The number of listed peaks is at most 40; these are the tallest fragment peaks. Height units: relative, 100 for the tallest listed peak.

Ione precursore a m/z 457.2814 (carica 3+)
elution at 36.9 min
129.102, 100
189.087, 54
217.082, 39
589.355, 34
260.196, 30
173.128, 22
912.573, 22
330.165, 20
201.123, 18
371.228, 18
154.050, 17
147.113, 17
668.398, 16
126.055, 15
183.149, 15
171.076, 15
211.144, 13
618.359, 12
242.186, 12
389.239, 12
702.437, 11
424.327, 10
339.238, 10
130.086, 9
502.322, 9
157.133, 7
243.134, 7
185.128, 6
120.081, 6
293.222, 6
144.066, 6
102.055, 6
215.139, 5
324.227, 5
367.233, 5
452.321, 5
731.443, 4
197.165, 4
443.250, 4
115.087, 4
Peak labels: Imm-E at 102.055, y1-H2O at 129.102, y1-NH3 at 130.086, y1 at 147.113, internal LS-CO at 173.128, internal PL-CO at 183.149, a2 at 189.087, internal LS at 201.123, internal PL at 211.144, internal EI-CO at 215.139, b2 at 217.082, y2-H2O at 242.186, internal EI at 243.134, y2 at 260.196, internal PLL at 324.227, b3 at 330.165, internal IKP at 339.238, y3-H2O at 371.228, y3 at 389.239, internal LSIE at 443.250, internal IKPL at 452.321, y4 at 502.322, y5 at 589.355, b6 at 668.398, y6 at 702.437, y8 at 912.573
Top candidate: SEIKPLLSIELK - almost certain
PTMs: none
Calculated mass: 1368.8228 Da
Bond coverage: 9 of 11
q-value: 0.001
Order not shown by the fragments: S1-E2, P5-L6

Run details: Proteins were proteolysed with trypsin. The mass spectrometer used for acquisition was Q Exactive.